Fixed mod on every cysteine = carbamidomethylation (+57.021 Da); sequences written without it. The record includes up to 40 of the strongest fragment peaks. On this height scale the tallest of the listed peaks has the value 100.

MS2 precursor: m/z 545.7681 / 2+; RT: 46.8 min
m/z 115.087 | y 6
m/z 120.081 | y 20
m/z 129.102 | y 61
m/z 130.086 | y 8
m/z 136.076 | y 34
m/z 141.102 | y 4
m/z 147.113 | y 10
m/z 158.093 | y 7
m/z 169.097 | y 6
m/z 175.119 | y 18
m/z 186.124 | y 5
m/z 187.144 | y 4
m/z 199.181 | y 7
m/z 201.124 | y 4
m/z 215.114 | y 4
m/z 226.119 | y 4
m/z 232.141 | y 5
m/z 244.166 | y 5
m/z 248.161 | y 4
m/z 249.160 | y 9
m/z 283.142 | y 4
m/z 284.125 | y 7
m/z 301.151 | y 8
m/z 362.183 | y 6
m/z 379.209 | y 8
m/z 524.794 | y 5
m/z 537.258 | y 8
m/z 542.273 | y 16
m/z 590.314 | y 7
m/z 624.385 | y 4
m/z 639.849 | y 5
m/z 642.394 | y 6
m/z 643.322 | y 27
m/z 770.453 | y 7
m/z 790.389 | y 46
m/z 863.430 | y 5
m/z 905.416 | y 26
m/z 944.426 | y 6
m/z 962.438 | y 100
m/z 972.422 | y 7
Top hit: KGN(deam)FTYFGR - 99%
PTMs: deamidation on N3
Molecular formula: C51H71N13O14
Calculated mass: 1089.5243 Da
Share of listed intensity explained: 68%
Backbone bonds with an ion: 8 of 8
Observed mass: 1089.522 Da
Order taken from the database: none
Identified fragments:
y1 175.119
y2 232.141
y3 379.209
y4 542.273
y5 643.322
y6 790.389
y7 905.416
y8 962.438
b2 186.124
b3 301.151
y1-NH3 158.093
y2-NH3 215.114
y3-NH3 362.183
y8-H2O 944.426
b2-NH3 169.097
b3-H2O 283.142
b3-NH3 284.125
precursor-NH3^2+ 537.258
imm. F 120.081
imm. Y 136.076

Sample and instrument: Digestion protease: trypsin. MS/MS on Orbitrap Exploris 480, fragmentation by HCD.